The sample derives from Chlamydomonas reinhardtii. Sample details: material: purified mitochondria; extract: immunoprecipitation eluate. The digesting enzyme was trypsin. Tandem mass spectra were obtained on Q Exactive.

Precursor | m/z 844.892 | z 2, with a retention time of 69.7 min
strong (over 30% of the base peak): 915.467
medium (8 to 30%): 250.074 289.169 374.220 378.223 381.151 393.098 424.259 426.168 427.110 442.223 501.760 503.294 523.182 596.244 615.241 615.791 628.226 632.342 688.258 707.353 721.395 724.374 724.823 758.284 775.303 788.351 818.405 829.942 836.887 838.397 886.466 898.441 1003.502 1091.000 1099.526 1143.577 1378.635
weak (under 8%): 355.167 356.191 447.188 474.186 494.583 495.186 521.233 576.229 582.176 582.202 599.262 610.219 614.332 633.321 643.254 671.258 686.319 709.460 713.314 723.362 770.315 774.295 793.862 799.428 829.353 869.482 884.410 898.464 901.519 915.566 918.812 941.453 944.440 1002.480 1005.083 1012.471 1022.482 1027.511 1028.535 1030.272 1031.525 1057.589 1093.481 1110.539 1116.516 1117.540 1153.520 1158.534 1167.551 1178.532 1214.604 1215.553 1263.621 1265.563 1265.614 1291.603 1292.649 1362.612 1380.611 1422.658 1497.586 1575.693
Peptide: YFDFNSPWETLNR
Estimated confidence: 0.99
Monoisotopic mass: 1687.7631 Da
Explained intensity: 27%
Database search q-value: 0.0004
Measured neutral mass: 1687.769 Da
Order taken from the database: Y1-F2, F4-N5, T10-R13
What each peak is: b_3 at 426.168 | y_8++ at 501.760 | y_4 at 503.294 | y_5-H2O at 614.332 | y_5 at 632.342 | b_6 at 774.295 | y_6 at 818.405 | y_7-NH3 at 898.441 | y_7 at 915.467 | y_9-NH3 at 1099.526 | y_10 at 1263.621 | y_11 at 1378.635